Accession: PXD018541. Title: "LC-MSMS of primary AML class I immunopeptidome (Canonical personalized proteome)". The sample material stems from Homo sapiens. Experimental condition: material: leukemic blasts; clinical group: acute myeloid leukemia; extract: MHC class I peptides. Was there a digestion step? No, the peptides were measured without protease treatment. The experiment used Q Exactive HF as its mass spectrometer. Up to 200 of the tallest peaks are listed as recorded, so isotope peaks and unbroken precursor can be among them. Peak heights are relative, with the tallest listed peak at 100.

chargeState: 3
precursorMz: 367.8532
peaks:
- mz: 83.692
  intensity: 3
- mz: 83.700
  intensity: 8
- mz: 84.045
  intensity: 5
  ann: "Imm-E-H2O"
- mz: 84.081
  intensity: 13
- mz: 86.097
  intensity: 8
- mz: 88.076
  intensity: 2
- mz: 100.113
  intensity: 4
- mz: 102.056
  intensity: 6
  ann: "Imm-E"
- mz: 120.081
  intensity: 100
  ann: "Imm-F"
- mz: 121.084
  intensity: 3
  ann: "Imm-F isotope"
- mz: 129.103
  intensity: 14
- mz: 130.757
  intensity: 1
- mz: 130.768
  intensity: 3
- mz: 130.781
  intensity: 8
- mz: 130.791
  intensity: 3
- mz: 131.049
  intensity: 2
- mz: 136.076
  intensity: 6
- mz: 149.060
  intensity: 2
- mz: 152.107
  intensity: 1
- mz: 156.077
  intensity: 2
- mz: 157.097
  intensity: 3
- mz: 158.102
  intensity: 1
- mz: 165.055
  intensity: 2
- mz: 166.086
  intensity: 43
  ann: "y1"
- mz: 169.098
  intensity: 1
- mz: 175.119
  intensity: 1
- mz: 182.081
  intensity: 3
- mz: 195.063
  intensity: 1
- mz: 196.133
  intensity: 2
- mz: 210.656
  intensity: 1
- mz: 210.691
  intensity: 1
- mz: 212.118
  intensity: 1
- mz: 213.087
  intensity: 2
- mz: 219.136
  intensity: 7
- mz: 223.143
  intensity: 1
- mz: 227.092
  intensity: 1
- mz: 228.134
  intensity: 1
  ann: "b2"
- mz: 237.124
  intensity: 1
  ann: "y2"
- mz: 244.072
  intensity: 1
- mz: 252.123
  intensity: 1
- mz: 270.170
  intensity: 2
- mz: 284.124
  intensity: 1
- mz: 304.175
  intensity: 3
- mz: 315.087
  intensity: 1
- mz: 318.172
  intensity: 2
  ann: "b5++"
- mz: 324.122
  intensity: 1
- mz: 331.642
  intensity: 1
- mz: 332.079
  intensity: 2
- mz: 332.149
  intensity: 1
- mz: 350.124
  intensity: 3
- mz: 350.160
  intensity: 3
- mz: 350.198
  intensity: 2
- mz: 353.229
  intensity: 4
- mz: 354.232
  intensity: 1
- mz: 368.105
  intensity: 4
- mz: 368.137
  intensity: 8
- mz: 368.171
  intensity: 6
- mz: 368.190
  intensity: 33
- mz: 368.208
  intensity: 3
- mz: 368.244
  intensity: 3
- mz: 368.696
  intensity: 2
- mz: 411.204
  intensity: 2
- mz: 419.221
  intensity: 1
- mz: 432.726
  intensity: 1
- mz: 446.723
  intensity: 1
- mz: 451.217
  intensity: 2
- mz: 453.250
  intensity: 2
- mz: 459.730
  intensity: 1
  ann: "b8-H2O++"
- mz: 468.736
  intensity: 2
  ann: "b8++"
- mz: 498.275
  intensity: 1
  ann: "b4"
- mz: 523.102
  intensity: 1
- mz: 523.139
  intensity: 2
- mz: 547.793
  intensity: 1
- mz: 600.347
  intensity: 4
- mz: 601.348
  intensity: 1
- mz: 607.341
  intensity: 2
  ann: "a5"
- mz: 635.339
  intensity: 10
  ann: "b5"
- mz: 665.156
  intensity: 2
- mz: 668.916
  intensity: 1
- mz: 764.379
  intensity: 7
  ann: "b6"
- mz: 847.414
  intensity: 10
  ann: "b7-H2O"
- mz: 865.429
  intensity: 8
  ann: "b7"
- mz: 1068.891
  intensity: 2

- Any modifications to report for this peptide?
  No modification to report.

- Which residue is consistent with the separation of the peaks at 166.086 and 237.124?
  The two peaks differ by 71.038; this matches alanine (A), residue mass 71.037.

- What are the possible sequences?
  VQRNHETAF (prob. 0.99)